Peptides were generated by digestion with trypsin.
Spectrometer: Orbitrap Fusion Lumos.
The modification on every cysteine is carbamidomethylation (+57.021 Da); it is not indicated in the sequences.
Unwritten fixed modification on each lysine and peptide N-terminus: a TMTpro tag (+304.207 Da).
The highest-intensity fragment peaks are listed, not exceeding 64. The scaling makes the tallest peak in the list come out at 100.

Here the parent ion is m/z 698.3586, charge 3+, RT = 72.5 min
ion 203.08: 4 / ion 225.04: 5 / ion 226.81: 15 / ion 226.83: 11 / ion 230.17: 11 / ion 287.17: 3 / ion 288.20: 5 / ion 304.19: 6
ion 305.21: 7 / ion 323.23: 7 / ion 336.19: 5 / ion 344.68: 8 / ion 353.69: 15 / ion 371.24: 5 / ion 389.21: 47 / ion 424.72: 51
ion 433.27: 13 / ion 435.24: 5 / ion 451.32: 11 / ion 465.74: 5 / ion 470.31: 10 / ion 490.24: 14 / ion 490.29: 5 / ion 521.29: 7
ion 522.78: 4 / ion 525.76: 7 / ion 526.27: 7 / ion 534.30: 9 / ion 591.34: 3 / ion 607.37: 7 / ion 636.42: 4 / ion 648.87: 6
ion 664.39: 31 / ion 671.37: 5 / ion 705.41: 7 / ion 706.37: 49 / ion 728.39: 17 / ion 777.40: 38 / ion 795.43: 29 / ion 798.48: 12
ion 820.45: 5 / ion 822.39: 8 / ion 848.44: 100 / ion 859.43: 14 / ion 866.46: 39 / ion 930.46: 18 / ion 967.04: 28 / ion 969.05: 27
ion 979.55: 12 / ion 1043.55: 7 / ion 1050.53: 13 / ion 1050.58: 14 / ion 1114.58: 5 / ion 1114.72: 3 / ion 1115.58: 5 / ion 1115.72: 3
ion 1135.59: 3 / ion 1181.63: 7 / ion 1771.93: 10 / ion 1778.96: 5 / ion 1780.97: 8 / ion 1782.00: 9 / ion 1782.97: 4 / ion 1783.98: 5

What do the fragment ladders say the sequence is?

The 3+ precursor ion, m/z 698.3586, has neutral mass 2092.054 Da.

From the C-terminus, the y series, with water plus one proton (19.018) as its origin:
y2 288.20: +269.18 = a gap consistent with L/I + R
y3 435.24: +147.04 = M(+15.99)
y4 534.30: +99.06 = V
y5 671.37: +137.07 = H
y6 728.39: +57.02 = G
y7 859.43: +131.04 = M
y8 930.46: +71.03 = A
y9 1043.55: +113.09 = L/I
y10 1114.58: +71.03 = A
From: last y ion; to: whole peptide (MH+); difference: 978.48 = a gap, left open

b ladder, read from the N-terminal end, beginning with a proton (1.007):
b1 433.27: +432.26 = Q with the terminal +304.21
b2 490.29: +57.02 = G
b3 591.34: +101.05 = T
b4 706.37: +115.03 = D
b5 777.40: +71.03 = A
b6 848.44: +71.04 = A

Across the two ladders, b 848.44 to the complement of y 1114.58: 131.05 = M

Result: QGTDAAMALAMGHVM(+15.99)[269.18 Da], incomplete where a mass is shown. Any L could be I.

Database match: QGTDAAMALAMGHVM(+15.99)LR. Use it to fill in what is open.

269.18 Da is LR, whose residues add up to 269.185.
Peptide mass: 2092.055 Da (calculated).

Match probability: 0.99
Peak labels: 288.20 = y(2)+; 304.19 = y(5)-CH4SO++; 305.21 = cleaved tag; 336.19 = y(5)++; 371.24 = y(3)-CH4SO+; 433.27 = b(1)+; 435.24 = y(3)+; 465.74 = y(8)++; 470.31 = y(4)-CH4SO+; 490.29 = b(2)+; 534.30 = y(4)+; 591.34 = b(3)+; 607.37 = y(5)-CH4SO+; 664.39 = y(6)-CH4SO+; 671.37 = y(5)+; 706.37 = b(4)+; 728.39 = y(6)+; 777.40 = b(5)+; 795.43 = y(7)-CH4SO+; 820.45 = a(6)+; 822.39 = y(16)-NH3++; 848.44 = b(6)+; 859.43 = y(7)+; 866.46 = y(8)-CH4SO+; 930.46 = y(8)+; 979.55 = y(9)-CH4SO+; 1043.55 = y(9)+; 1114.58 = y(10)+; 1115.58 = y(10)+ isotope; 1181.63 = y(11)-CH4SO+